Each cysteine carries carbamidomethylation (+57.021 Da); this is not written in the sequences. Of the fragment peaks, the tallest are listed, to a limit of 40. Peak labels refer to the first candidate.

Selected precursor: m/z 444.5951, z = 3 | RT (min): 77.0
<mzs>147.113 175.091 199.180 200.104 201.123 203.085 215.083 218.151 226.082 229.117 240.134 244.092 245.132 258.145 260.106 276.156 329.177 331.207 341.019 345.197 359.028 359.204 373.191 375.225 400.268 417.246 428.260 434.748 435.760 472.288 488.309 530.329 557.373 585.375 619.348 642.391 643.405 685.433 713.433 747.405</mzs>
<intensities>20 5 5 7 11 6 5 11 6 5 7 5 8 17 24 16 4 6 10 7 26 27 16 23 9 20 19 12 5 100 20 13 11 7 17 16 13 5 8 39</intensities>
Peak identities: y1 +K 147.113, y2 +E 276.156, y3 +V 375.225, y4 +L 488.309, y5 +M 619.348, y7 +GA 747.405, b3 +RTT 359.204, b4 +L 472.288, b5 +I 585.375, b6 +G 642.391, b7 +A 713.433, y2-H2O 258.145, a3 331.207, a5 557.373, a7 685.433, AM-CO internal 175.091, VE-CO internal 201.123, AM internal 203.085, VE internal 229.117, ML internal 245.132, GAM internal 260.106, IGAM internal 373.191
Peptide matches:
1. RTTLIGAMLVEK, 99%
PTMs: none; Mass error: -0.6 ppm; Share of listed intensity explained: 69%; Bond coverage: 9 of 11; Source protein: Fused malic enzyme oxidoreductase phosphotransacetylase (maeB1, Q1LIV8); Residues: 640-651; Organism: Cupriavidus metallidurans; Order not shown by the fragments: R1-T3

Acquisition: The origin of the sample is Cupriavidus metallidurans CH34. Digestion protease: trypsin. Mass spectrometer: Orbitrap Exploris 480. Fragmentation method: HCD.